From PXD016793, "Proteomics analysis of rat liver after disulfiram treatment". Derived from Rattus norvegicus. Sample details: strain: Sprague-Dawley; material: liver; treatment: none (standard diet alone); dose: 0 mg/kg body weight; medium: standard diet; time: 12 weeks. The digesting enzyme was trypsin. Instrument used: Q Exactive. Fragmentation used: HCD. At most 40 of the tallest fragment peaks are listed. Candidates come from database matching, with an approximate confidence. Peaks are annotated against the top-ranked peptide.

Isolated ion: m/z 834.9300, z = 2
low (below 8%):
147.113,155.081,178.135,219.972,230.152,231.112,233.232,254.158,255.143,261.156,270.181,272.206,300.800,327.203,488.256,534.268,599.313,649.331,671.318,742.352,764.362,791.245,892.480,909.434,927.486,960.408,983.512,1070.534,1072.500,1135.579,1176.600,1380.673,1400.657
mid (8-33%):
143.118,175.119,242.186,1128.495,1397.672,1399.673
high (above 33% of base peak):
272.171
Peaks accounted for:
- 175.119: y1 +R
- 272.171: y2 +P
- 534.268: y4 +FD
- 671.318: y5 +H
- 742.352: y6 +A
- 983.512: y8 +QL
- 1070.534: y9 +S
- 1399.673: y13
- 270.181: b2 +(cam)-IV
- 327.203: b3 +G
- 599.313: b6 +SNA
- 927.486: b9 +SQL
- 1135.579: b11 +AH
- 1397.672: b13 +FD
- 254.158: y2-H2O
- 255.143: y2-NH3
- 1380.673: b13-NH3
- 143.118: a1
- 242.186: a2
Candidate: (cam)-IVGSNASQLAHFDPR
Estimated confidence: more likely than not